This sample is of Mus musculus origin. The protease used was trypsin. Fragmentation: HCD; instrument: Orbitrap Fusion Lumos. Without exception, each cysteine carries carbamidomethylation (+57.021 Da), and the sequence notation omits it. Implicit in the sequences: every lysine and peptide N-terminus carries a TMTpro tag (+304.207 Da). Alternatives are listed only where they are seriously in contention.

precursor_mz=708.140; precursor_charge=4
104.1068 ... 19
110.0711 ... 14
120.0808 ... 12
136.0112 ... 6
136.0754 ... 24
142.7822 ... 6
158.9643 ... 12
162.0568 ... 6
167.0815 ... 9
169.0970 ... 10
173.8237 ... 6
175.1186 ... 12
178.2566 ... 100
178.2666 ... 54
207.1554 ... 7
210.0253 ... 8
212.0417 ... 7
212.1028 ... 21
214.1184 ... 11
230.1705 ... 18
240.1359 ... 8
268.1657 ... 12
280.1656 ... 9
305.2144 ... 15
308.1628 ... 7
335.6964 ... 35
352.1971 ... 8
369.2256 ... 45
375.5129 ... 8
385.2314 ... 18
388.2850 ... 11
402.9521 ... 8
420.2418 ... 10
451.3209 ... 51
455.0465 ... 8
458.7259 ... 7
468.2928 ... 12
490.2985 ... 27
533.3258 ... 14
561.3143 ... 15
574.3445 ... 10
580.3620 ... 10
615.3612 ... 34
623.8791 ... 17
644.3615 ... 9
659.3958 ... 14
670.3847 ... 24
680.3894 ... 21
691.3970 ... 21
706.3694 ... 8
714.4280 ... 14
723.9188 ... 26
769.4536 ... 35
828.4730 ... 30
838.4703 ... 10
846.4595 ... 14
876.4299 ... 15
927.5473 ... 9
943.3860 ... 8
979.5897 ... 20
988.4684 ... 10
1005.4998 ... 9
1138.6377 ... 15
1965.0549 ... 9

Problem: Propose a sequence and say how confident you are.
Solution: DLHVPIPAVAEMNPNVNVFVPPR, probability 99%

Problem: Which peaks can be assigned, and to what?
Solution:
imm. H 110.0711
imm. F 120.0808
int. PA 169.0970
y1 175.1186
int. NP 212.1028
int. NV 214.1184
int. PAV 268.1657
tag ion 305.2144
b3²⁺ 335.6964
y3-NH3 352.1971
y3 369.2256
b4²⁺ 385.2314
b1 420.2418
y4 468.2928
b6²⁺ 490.2985
b2 533.3258
y10-NH3²⁺ 561.3143
b8²⁺ 574.3445
y5 615.3612
b9²⁺ 623.8791
b10²⁺ 659.3958
b3 670.3847
y6 714.4280
b11²⁺ 723.9188
b4 769.4536
y7 828.4730
b13²⁺ 846.4595
y8 927.5473
b6 979.5897
y10 1138.6377

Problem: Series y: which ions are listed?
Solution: y1, y3, y4, y5, y6, y7, y8 and y10.

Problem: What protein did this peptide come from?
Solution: Immunoglobulin heavy constant mu (Ighm, P01872), residues 98 to 120.

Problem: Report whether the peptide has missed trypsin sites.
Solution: No, none.

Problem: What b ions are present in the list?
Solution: b1, b2, b3, b4, b6, b8, b9, b10, b11 and b13.